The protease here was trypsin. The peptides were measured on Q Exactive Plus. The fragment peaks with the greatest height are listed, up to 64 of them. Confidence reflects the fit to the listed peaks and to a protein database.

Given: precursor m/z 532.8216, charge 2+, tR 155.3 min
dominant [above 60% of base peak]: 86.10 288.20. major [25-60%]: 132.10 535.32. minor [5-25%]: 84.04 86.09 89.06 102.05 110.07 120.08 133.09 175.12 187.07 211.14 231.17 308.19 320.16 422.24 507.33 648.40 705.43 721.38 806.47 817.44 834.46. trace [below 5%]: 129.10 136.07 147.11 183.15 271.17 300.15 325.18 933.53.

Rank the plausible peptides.
LPPLNIGEVL
Probability correct: 0.99

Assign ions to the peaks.
Imm-E-H2O	84.04
Imm-L/I	86.10
Imm-E	102.05
y1	132.10
a2	183.15
internal GE	187.07
b2	211.14
y2	231.17
internal IGE	300.15
b3	308.19
internal PLN	325.18
internal PPLN	422.24
a5	507.33
b5	535.32
b6	648.40
b7	705.43
a8	806.47
b8-NH3	817.44
b8	834.46
b9	933.53

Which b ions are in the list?
b2, b3, b5, b6, b7, b8 and b9.

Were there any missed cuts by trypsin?
Zero.

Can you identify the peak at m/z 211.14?
m/z 211.14 corresponds to b2, i.e. the first 2 residues (LP), charge 1+.

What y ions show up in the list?
y1 and y2.